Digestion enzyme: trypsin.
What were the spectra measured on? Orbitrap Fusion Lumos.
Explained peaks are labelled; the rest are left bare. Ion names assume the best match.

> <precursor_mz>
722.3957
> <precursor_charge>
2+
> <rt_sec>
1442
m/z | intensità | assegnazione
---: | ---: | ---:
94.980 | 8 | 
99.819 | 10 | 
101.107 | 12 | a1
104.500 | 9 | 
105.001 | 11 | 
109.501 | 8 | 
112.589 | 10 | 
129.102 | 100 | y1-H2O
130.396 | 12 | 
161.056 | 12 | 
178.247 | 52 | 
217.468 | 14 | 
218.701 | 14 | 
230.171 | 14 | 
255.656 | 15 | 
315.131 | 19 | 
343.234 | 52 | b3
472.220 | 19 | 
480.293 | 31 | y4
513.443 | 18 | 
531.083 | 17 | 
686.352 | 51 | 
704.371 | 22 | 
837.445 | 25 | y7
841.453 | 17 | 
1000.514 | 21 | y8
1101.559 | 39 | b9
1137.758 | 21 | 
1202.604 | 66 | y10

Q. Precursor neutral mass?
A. 1442.777 Da, where the mass equals 2 times (m/z − 1.00728).

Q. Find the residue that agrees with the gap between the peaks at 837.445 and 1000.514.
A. The distance between the peaks is 163.069, which fits the residue mass of tyrosine (Y), 163.063.

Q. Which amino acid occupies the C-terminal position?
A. Lysine, written K.

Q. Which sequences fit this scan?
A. KITTYELDHPVK (99%)